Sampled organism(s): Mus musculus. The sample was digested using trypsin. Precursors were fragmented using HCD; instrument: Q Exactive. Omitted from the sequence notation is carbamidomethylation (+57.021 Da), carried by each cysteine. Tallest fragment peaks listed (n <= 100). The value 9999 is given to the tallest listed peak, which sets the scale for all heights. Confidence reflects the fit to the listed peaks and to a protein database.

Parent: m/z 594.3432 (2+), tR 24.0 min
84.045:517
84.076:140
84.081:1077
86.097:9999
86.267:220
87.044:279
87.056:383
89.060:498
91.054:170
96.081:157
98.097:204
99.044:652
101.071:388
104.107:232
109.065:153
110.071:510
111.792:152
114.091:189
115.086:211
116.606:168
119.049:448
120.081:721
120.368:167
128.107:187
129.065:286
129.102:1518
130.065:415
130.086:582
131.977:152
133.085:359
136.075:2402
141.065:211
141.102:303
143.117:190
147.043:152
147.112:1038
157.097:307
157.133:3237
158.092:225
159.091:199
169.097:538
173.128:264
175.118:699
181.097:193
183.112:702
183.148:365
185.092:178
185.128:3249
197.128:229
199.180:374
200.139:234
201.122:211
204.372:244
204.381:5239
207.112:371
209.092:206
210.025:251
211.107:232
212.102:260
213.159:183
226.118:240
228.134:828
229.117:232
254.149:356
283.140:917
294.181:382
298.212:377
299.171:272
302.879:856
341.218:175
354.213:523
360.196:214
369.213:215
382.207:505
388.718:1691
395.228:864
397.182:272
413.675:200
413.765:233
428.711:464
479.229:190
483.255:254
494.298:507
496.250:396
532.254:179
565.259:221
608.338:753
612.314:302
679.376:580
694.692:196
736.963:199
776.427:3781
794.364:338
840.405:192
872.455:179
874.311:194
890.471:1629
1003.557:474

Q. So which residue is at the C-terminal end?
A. Lysine (K)

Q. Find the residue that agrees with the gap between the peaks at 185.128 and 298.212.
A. The gap is 113.084, which matches leucine or isoleucine (L/I), residue mass 113.084.

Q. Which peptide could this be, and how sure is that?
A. ALINPANVTFK
Assignment confidence: firm, 99%
Runners-up: none

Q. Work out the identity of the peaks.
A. 147.112 is y1, 294.181 is y2, 395.228 is y3, 494.298 is y4, 608.338 is y5, 679.376 is y6, 776.427 is y7, 388.718 is y7++, 890.471 is y8, 1003.557 is y9, 185.128 is b2, 298.212 is b3, 129.102 is y1-H2O, 130.086 is y1-NH3, 872.455 is y8-H2O, 157.133 is a2, 141.102 is int. PA-CO, 169.097 is int. PA, 173.128 is int. VT-CO, 183.112 is int. VT-H2O, 200.139 is int. IN-CO, 201.122 is int. VT, 212.102 is int. NP, 228.134 is int. IN, 283.140 is int. NPA, 341.218 is int. LIN, 382.207 is int. PANV, 397.182 is int. NPAN, 483.255 is int. PANVT, 84.081 is imm(K-NH3), 86.097 is imm(L/I), 87.056 is imm(N), 120.081 is imm(F)

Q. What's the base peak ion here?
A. The peak at m/z 86.097 comes from imm(L/I), that is, the immonium ion of leucine or isoleucine.

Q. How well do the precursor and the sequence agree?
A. Calculated m/z: 594.3428; error: +0.7 ppm.

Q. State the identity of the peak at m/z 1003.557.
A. Identity of m/z 1003.557: y9 - the last 9 residues (INPANVTFK), charge 1+.